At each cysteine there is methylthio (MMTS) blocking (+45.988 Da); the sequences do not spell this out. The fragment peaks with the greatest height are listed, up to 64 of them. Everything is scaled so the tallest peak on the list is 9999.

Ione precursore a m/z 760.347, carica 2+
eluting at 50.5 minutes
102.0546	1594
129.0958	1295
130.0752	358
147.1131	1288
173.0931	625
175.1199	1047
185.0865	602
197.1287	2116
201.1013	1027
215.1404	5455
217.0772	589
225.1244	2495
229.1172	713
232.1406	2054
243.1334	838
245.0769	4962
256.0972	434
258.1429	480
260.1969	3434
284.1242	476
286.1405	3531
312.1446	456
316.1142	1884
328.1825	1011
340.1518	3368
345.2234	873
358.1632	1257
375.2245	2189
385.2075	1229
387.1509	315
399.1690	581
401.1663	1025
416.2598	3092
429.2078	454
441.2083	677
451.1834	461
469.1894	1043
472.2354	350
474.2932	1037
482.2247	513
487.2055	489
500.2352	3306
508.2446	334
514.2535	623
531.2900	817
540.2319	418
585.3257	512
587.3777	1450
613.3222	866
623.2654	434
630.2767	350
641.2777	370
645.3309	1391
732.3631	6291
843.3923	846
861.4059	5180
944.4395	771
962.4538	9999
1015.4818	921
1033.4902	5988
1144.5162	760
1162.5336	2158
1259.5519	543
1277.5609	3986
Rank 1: ELDEATESNDALGR (very high)
Formula: C60H98N18O28; Monoisotopic mass: 1518.6798 Da; Intensity explained: 69%; Cleavages seen: 12 of 13; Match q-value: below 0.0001; Source protein: Myosin-11 (MYH11, P10587); Location: 1912-1925; Precursor neutral mass: 1518.679 Da
Annotated peaks: 102.05 is a1; 173.09 is AT internal; 175.12 is y1; 215.14 is a2; 225.12 is b2-H2O; 229.12 is LD internal; 232.14 is y2; 243.13 is b2; 245.08 is DE internal; 316.11 is DEA internal; 340.15 is b3-H2O; 345.22 is y3; 358.16 is b3; 416.26 is y4; 469.19 is b4-H2O; 487.21 is b4; 508.24 is y10-H2O^2; 531.29 is y5; 540.23 is b5-H2O; 630.28 is y12-H2O^2; 641.28 is b6-H2O; 645.33 is y6; 732.36 is y7; 843.39 is y8-H2O; 861.41 is y8; 944.44 is y9-H2O; 962.45 is y9; 1015.48 is y10-H2O; 1033.49 is y10; 1144.52 is y11-H2O; 1162.53 is y11; 1259.55 is y12-H2O; 1277.56 is y12

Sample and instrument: The sample was taken from Gallus gallus. Sample conditions: strain: specific-pathogen-free White Leghorn; material: spleen; time: 4 days post-infection. The proteins underwent trypsin digestion. MS/MS acquired on Q Exactive.